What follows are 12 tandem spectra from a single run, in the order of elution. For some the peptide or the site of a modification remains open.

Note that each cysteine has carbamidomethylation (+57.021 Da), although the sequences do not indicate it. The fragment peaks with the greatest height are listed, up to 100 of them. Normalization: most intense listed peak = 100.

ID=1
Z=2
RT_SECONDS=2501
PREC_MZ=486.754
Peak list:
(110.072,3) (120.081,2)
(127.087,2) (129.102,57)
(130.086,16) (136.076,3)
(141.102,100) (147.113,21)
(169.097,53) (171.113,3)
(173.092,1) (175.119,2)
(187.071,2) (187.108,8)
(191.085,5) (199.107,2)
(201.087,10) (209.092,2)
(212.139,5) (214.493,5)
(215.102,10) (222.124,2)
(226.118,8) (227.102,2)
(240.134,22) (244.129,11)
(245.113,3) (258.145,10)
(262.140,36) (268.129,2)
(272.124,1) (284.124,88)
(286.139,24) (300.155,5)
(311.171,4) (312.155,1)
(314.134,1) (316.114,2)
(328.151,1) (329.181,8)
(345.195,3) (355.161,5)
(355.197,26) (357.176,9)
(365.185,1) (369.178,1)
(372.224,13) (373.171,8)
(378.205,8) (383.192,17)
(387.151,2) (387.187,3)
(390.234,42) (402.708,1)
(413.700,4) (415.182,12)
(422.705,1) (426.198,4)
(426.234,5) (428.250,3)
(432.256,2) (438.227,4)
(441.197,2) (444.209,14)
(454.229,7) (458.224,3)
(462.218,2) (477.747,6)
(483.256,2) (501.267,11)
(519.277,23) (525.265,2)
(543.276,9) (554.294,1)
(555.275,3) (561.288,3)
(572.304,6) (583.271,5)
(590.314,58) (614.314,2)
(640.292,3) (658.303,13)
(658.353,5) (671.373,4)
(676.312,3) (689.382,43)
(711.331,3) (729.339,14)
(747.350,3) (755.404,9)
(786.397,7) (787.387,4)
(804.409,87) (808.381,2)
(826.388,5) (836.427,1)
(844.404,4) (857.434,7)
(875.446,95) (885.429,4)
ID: PADVAEKDK [high]
Modifications: none | Calculated mass: 971.4924 Da | Matched intensity: 87%
Fragment annotation:
- y1-H2O, 129.102
- y1-NH3, 130.086
- a2, 141.102
- y1, 147.113
- b2, 169.097
- VA internal, 171.113
- AE-CO internal, 173.092
- AD internal, 187.071
- DV-CO internal, 187.108
- AE internal, 201.087
- DV internal, 215.102
- EK-H2O internal, 240.134
- y2-H2O, 244.129
- y2-NH3, 245.113
- EK internal, 258.145
- y2, 262.140
- b3, 284.124
- ADV internal, 286.139
- VAE internal, 300.155
- AEK-H2O internal, 311.171
- AEK internal, 329.181
- y6^2, 345.195
- EKD-H2O internal, 355.161
- a4, 355.197
- ADVA internal, 357.176
- b4-H2O, 365.185
- y3-H2O, 372.224
- EKD internal, 373.171
- b4, 383.192
- y3, 390.234
- y7^2, 402.708
- b8^2, 413.700
- DVAE internal, 415.182
- a5, 426.234
- VAEK internal, 428.250
- y8^2, 438.227
- AEKD internal, 444.209
- b5, 454.229
- parent-H2O^2, 477.747
- y4-H2O, 501.267
- y4, 519.277
- a6, 555.275
- y5-H2O, 572.304
- b6, 583.271
- y5, 590.314
- y6-H2O, 671.373
- y6, 689.382
- y7-H2O, 786.397
- y7-NH3, 787.387
- y7, 804.409
- b8-H2O, 808.381
- b8, 826.388
- y8-H2O, 857.434
- y8, 875.446

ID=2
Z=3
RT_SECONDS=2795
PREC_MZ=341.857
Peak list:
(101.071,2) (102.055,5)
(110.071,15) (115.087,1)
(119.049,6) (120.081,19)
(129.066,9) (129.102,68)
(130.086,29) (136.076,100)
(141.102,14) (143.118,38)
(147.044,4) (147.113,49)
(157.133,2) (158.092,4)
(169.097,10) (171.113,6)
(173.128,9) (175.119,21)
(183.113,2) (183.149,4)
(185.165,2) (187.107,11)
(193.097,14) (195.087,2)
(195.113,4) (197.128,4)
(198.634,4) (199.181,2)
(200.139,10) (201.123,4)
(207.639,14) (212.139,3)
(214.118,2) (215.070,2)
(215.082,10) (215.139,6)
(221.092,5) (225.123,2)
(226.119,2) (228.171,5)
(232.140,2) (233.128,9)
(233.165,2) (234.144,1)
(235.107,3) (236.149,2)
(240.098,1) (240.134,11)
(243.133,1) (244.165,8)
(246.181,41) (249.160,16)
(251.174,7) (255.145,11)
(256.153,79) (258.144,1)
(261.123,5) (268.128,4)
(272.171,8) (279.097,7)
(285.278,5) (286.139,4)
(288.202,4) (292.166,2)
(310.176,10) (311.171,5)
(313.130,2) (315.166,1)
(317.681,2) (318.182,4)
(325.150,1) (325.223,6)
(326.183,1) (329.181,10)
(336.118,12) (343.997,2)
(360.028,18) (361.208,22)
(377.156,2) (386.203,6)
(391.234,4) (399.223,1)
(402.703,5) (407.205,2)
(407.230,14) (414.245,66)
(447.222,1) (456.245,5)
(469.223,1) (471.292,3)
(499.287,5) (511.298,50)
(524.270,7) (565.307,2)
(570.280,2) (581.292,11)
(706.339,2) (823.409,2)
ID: AKELGYDVK with an M+1 precursor [high]
Modifications: none | Calculated mass: 1021.5444 Da | Matched intensity: 37%
Fragment annotation:
- immonium E, 102.055
- y1-H2O, 129.102
- y1-NH3, 130.086
- immonium Y, 136.076
- y1, 147.113
- b2-NH3, 183.113
- b2, 200.139
- y2-H2O, 228.171
- y2, 246.181
- b3-H2O, 311.171
- b3, 329.181
- GYD internal, 336.118
- y3, 361.208
- a5, 471.292
- b5, 499.287
- y4, 524.270
- y5, 581.292

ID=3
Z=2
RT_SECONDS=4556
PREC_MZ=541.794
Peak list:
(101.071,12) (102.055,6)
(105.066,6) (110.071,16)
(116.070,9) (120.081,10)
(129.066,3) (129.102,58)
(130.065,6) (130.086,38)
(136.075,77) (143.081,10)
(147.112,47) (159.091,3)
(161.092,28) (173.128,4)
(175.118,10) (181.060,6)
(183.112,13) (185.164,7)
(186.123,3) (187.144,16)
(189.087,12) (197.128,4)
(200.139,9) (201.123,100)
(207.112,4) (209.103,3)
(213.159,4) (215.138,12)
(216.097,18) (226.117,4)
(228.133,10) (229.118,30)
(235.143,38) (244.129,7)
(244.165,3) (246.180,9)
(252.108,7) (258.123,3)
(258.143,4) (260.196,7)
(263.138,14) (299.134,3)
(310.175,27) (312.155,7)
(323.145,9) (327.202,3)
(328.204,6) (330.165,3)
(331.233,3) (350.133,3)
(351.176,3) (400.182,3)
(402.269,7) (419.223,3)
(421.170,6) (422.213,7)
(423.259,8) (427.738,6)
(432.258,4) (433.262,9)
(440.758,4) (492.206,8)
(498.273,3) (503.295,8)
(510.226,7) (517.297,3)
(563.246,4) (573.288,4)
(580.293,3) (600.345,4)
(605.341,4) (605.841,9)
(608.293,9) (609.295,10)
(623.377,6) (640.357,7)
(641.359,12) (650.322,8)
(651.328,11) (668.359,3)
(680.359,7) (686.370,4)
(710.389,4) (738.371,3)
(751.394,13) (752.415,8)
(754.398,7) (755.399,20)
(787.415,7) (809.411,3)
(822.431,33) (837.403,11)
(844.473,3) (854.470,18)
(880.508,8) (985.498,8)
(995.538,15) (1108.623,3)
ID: DLVNHAWVK with an M+1 precursor [high]
Modifications: none | Calculated mass: 1080.5716 Da | Matched intensity: 39%
Fragment annotation:
- immonium H, 110.071
- y1-H2O, 129.102
- y1-NH3, 130.086
- y1, 147.112
- immonium W, 159.091
- a2, 201.123
- b2, 229.118
- y2, 246.180
- b3-H2O, 310.175
- NHA internal, 323.145
- LVN internal, 327.202
- VNH internal, 351.176
- VNHA internal, 422.213
- y3, 432.258
- y4, 503.295
- y5, 640.357
- y5 isotope, 641.359
- b6, 650.322
- b6 isotope, 651.328
- y6, 754.398
- y6 isotope, 755.399

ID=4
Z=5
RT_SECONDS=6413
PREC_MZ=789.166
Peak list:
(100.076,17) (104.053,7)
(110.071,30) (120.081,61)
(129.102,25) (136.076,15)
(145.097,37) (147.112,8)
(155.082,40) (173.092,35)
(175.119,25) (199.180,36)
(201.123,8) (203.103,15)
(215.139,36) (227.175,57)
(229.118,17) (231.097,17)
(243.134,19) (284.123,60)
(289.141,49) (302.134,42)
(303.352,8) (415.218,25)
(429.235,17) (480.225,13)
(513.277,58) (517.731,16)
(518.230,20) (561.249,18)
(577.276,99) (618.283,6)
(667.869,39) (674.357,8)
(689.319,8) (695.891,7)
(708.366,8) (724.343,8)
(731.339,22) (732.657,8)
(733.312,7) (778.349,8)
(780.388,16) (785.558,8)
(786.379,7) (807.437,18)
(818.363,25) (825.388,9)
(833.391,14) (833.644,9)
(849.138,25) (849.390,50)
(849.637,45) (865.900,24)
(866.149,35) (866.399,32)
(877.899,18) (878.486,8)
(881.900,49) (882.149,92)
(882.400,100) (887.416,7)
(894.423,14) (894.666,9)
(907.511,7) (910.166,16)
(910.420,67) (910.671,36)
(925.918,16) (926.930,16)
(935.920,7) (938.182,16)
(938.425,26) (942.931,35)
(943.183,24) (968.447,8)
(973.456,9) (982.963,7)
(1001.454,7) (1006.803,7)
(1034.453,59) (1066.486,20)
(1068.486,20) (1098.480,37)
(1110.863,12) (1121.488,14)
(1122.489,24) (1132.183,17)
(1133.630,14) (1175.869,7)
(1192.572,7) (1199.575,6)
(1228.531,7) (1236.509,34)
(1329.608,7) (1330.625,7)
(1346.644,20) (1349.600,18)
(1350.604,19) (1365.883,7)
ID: ATEIMGGDFTKENLVHPNDDVNKGQSSNDTFPTGM(+15.99)R with an M+3 precursor [fairly high]
Modifications: oxidation on M35 | Calculated mass: 3937.7847 Da | Matched intensity: 31%
Fragment annotation:
- immonium M, 104.053
- immonium H, 110.071
- immonium F, 120.081
- a2, 145.097
- b2-H2O, 155.082
- b2, 173.092
- y1, 175.119
- b3-H2O, 284.123
- y5^2, 289.141
- b3, 302.134
- b4, 415.218
- y4, 480.225
- y5-CH4SO, 513.277
- y5, 577.276
- y6, 724.343
- y20^3, 732.657
- y21^3, 778.349
- y7, 825.388
- y16^2, 877.899
- y20-CH4SO^2, 1066.486
- y20^2, 1098.480
- y11, 1228.531
- y13-CH4SO, 1349.600
- y13-CH4SO isotope, 1350.604

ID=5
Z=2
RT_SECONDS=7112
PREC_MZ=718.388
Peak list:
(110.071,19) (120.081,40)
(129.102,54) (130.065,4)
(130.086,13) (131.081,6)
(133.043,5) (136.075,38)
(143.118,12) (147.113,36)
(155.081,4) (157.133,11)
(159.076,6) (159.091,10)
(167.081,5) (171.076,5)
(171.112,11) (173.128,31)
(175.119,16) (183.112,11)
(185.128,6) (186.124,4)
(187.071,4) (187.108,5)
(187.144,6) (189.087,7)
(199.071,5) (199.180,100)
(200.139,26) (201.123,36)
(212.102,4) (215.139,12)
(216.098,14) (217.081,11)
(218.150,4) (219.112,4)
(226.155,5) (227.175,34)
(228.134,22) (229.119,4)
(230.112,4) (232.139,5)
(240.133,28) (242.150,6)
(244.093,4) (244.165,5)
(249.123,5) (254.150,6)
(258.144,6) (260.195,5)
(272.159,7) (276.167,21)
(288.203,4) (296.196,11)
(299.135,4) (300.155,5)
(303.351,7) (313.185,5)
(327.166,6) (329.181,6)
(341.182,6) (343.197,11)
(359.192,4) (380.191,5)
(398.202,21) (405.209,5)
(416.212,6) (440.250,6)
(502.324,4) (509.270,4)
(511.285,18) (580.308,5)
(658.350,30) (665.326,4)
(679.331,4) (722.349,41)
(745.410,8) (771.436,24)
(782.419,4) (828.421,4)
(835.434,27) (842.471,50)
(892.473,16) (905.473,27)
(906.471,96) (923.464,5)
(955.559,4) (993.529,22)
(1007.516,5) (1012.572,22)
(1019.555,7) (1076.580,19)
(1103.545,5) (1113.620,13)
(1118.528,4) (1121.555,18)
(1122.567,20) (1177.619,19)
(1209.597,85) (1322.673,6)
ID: ASVTGIALGM(+15.99)IETR with an M+1 precursor [high]
Modifications: oxidation on M10 | Calculated mass: 1433.7548 Da | Matched intensity: 36%
Fragment annotation:
- a2, 131.081
- b2, 159.076
- y1, 175.119
- b3-H2O, 240.133
- GIA internal, 242.150
- TGI-H2O internal, 254.150
- b3, 258.144
- TGI internal, 272.159
- y2, 276.167
- b4-H2O, 341.182
- TGIA internal, 343.197
- b4, 359.192
- b5-H2O, 398.202
- y3, 405.209
- b5, 416.212
- b6-H2O, 511.285
- y11-H2O^2, 580.308
- y6-CH4SO, 658.350
- y5, 665.326
- y6, 722.349
- y7-CH4SO, 771.436
- y7, 835.434
- y8-CH4SO, 842.471
- y8, 906.471
- y9-CH4SO, 955.559
- y10-CH4SO, 1012.572
- y9, 1019.555
- y10, 1076.580
- y11-CH4SO, 1113.620
- y11, 1177.619

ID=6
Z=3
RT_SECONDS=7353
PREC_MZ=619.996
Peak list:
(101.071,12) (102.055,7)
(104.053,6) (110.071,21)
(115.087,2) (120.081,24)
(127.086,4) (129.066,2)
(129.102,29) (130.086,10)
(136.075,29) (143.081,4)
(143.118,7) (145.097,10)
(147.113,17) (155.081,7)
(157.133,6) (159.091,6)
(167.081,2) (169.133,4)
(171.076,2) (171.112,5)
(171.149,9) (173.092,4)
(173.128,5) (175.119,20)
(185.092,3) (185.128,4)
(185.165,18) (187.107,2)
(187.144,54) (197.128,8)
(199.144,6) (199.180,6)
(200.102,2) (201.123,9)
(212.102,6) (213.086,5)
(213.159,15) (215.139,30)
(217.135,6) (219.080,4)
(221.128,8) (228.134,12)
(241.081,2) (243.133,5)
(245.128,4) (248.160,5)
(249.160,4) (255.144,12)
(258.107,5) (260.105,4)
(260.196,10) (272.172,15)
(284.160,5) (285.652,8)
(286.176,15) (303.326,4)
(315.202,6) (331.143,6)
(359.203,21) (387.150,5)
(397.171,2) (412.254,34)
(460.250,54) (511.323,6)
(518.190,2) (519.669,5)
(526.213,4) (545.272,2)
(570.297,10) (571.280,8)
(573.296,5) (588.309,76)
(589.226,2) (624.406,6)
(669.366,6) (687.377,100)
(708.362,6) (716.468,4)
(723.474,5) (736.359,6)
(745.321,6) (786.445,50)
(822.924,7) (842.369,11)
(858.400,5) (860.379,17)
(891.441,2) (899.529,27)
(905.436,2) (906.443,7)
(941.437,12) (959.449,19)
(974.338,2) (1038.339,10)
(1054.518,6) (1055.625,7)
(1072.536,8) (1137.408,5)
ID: none found

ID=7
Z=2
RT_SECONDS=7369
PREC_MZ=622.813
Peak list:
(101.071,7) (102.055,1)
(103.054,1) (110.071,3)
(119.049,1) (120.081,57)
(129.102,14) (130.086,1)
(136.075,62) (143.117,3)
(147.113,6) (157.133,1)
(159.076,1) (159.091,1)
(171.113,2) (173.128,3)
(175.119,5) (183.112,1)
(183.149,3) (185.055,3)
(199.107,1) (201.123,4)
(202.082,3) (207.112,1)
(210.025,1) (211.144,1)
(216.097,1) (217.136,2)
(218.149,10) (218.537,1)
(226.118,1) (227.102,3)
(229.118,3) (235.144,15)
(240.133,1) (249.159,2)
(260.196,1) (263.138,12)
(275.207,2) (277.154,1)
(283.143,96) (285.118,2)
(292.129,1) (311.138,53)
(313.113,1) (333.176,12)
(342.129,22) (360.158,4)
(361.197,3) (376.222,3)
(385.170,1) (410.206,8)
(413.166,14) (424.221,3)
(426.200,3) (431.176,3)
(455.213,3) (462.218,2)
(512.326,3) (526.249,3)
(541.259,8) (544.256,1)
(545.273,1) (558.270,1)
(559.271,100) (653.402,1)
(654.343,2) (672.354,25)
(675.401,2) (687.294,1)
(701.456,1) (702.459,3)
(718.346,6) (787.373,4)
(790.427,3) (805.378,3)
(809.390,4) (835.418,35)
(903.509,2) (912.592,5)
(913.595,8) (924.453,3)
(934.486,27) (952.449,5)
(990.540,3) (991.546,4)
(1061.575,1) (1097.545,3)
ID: not identified

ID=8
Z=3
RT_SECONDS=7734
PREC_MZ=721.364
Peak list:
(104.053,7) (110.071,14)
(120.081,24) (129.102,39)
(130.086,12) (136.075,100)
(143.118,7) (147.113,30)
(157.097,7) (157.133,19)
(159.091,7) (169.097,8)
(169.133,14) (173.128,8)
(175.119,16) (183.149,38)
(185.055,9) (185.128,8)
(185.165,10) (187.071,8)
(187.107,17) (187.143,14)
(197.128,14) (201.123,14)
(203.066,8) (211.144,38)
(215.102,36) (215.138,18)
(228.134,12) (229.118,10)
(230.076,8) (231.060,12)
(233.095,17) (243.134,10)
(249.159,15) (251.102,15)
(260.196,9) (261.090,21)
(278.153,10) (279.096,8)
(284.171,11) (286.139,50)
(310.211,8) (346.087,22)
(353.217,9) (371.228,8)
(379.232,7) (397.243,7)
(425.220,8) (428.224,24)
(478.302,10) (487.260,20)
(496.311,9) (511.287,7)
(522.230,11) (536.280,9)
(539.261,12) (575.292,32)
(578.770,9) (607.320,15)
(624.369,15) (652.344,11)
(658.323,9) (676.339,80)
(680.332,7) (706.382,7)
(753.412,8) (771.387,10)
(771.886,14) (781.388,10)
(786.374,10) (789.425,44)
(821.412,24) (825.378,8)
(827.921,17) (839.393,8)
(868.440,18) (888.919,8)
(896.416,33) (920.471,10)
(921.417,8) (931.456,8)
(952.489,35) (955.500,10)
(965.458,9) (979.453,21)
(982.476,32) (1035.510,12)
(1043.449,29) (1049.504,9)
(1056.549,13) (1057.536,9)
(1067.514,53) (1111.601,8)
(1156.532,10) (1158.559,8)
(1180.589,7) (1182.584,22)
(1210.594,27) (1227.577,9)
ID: LPVSVQEN(+0.98)NIDYLTFSGHK [medium] / LPVSVQENN(+0.98)IDYLTFSGHK [very low]
Fragment annotation (best match):
- immonium H, 110.071
- immonium F, 120.081
- y1-H2O, 129.102
- y1-NH3, 130.086
- immonium Y, 136.075
- y1, 147.113
- VS-H2O internal, 169.097
- PV-CO internal, 169.133
- a2, 183.149
- VS internal, 187.107
- LT-CO internal, 187.143
- PV internal, 197.128
- ID-CO internal, 201.123
- b2, 211.144
- LT internal, 215.138
- VQ internal, 228.134
- ID internal, 229.118
- N(+0.98)N internal, 230.076
- DY-CO internal, 251.102
- DY internal, 279.096
- y2, 284.171
- b3, 310.211
- b4-H2O, 379.232
- b4, 397.243
- y4, 428.224
- b5-H2O, 478.302
- b5, 496.311
- PVSVQ internal, 511.287
- y5, 575.292
- b6, 624.369
- y6-H2O, 658.323
- y6, 676.339
- b7, 753.412
- y7, 789.425
- y14-NH3^2, 825.378
- b8, 868.440
- y8, 952.489
- b9-NH3, 965.458
- b9, 982.476
- y9-H2O, 1049.504
- y9, 1067.514
- y10, 1180.589
- b11, 1210.594

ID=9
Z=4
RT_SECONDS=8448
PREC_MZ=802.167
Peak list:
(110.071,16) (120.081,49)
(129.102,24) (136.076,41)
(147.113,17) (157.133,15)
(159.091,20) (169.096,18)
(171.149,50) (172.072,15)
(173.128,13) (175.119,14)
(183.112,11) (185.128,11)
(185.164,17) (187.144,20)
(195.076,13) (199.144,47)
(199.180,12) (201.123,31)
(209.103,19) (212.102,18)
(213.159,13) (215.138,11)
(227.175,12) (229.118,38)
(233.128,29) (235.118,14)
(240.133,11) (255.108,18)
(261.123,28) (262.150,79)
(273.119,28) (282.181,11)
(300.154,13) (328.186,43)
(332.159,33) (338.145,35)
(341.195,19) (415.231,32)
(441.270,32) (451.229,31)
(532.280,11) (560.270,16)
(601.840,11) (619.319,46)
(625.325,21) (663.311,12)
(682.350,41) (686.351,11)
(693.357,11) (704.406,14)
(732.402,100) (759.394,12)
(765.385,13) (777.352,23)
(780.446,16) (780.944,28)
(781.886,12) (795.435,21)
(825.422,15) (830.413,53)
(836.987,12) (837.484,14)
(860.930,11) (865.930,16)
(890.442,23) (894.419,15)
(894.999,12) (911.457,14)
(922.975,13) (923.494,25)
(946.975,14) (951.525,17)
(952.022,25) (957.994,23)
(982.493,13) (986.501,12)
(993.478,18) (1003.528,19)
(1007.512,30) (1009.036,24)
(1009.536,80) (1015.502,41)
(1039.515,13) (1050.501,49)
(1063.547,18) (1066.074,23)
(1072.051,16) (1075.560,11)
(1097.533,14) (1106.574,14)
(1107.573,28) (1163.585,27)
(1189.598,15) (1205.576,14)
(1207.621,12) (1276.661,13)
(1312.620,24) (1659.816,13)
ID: VVVTGLGMINSVGHDKESSFAAILNGECGIK with an M+3 precursor [low]
Fragment annotation:
- immonium H, 110.071
- immonium F, 120.081
- y1-H2O, 129.102
- y1, 147.113
- a2, 171.149
- b2, 199.144
- y6^2, 332.159
- y6, 663.311
- y7, 777.352
- y8, 890.442
- b19-H2O^2, 946.975
- y9-NH3, 986.501
- y9, 1003.528

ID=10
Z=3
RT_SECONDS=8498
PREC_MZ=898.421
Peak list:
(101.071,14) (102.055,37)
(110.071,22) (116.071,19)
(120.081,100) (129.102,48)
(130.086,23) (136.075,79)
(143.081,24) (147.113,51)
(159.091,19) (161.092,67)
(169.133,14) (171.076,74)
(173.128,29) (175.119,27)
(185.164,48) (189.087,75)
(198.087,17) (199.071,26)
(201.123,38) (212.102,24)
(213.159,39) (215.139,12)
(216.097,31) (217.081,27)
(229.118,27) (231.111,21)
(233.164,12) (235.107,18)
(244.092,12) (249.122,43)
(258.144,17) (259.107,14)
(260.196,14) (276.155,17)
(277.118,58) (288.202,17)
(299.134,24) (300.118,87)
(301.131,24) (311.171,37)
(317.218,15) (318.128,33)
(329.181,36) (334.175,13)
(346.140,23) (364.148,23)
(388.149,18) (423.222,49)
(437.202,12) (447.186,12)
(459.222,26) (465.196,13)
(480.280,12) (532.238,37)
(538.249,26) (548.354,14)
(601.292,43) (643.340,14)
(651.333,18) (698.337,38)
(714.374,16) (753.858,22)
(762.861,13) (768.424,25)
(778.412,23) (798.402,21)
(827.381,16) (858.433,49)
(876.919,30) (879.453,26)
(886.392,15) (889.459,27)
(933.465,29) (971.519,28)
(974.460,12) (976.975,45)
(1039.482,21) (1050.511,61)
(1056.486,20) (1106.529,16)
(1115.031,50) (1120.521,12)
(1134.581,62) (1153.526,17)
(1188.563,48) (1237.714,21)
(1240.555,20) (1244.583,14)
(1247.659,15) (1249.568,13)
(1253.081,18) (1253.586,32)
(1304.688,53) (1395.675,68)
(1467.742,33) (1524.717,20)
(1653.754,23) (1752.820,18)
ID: IVIDGNYFPACSNSNCTDDFILR with an M+2 precursor [fairly high]
Modifications: only the fixed ones | Calculated mass: 2690.2105 Da | Matched intensity: 15%
Fragment annotation:
- immonium F, 120.081
- immonium Y, 136.075
- y1, 175.119
- a2, 185.164
- b2, 213.159
- y2, 288.202
- b5-H2O, 480.280
- y4, 548.354
- y6, 778.412
- y7, 879.453
- y8, 1039.482
- y9, 1153.526
- y10, 1240.555

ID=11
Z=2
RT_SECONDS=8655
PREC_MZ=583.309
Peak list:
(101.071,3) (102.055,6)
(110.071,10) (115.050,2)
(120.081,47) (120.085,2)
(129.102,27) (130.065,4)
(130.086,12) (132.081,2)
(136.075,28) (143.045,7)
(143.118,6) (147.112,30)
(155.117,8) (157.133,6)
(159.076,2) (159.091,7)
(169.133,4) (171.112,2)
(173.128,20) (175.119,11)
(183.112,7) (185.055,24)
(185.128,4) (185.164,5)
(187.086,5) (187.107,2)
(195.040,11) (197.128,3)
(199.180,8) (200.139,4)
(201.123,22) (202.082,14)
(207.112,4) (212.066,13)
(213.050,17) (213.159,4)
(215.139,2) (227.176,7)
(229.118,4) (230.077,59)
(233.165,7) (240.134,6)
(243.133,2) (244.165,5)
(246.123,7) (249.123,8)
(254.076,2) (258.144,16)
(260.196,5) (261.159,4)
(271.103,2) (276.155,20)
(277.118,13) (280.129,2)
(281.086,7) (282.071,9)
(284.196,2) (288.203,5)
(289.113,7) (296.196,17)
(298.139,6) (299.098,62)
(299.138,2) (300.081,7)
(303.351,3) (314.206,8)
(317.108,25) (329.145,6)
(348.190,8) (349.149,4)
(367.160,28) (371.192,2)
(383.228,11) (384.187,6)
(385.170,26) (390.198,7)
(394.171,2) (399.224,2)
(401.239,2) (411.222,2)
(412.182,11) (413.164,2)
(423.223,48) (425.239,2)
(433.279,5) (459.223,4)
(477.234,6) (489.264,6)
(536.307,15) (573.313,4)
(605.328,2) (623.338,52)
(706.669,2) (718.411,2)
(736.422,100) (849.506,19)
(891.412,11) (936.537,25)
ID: N(+0.98)NSILSIFEK [low] / NN(+0.98)SILSIFEK [low]
Fragment annotation (best match):
- immonium E, 102.055
- immonium F, 120.081
- y1-H2O, 129.102
- y1-NH3, 130.086
- y1, 147.112
- SI-CO internal, 173.128
- SI-H2O internal, 183.112
- IL-CO internal, 199.180
- SI internal, 201.123
- a2, 202.082
- b2-H2O, 212.066
- b2-NH3, 213.050
- IL internal, 227.176
- b2, 230.077
- IF-CO internal, 233.165
- FE-CO internal, 249.123
- y2-H2O, 258.144
- IF internal, 261.159
- y2, 276.155
- FE internal, 277.118
- a3, 289.113
- SIL-H2O internal, 296.196
- b3-H2O, 299.098
- b3-NH3, 300.081
- SIL internal, 314.206
- b3, 317.108
- SIF internal, 348.190
- IFE internal, 390.198
- SILS internal, 401.239
- b4-H2O, 412.182
- b4-NH3, 413.164
- y3, 423.223
- SIFE internal, 477.234
- y4, 536.307
- y5-H2O, 605.328
- y5, 623.338
- y6-H2O, 718.411
- y6, 736.422
- y7, 849.506
- y8, 936.537

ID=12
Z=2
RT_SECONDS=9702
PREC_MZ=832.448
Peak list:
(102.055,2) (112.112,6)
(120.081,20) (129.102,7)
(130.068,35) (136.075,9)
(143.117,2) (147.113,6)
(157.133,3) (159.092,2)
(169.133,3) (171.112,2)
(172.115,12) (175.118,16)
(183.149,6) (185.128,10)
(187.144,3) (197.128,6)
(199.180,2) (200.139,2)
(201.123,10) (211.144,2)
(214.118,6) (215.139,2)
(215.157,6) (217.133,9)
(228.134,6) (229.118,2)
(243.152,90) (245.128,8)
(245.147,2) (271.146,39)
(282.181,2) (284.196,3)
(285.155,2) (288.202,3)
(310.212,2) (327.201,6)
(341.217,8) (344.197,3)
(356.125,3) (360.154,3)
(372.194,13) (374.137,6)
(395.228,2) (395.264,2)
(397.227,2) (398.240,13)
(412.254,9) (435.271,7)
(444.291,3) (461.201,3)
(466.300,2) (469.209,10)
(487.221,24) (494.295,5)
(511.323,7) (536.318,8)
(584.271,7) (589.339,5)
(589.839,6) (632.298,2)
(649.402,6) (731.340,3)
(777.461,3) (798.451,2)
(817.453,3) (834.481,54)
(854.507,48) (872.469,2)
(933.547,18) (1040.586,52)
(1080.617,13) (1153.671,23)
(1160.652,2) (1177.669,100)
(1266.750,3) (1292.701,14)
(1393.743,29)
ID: (+26.02)-IMTDPFVGQLTFIR [fairly high]
Modifications: an acetaldehyde adduct on the N-terminus | Calculated mass: 1662.8803 Da | Matched intensity: 62%
Fragment annotation:
- a1, 112.112
- immonium F, 120.081
- y1, 175.118
- LT-CO internal, 187.144
- LT-H2O internal, 197.128
- LT internal, 215.139
- PF-CO internal, 217.133
- a2, 243.152
- PF internal, 245.128
- b2, 271.146
- VGQ internal, 285.155
- y2, 288.202
- a3, 344.197
- DPF internal, 360.154
- b3, 372.194
- VGQL internal, 398.240
- y3, 435.271
- TDPF internal, 461.201
- b4-H2O, 469.209
- b4, 487.221
- y4, 536.318
- b5, 584.271
- y10^2, 589.339
- y10^2 isotope, 589.839
- y5, 649.402
- b6, 731.340
- y6, 777.461
- y7-NH3, 817.453
- y7, 834.481
- y8, 933.547
- y9, 1080.617
- y10-NH3, 1160.652
- y10, 1177.669
- y11, 1292.701
- y12, 1393.743

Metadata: Experimental condition: organism: microbial mat metagenome (Epsilon- and Gammaproteobacteria); material: filamentous microbial biofilm; setting: shallow-water marine gas vent, about 3 m depth; extract: total protein, Laemmli buffer and urea, in-gel trypsin digest; method: label-free nanoLC-MS/MS, C18, Q Exactive HF, data-dependent acquisition. The proteins were cleaved with trypsin.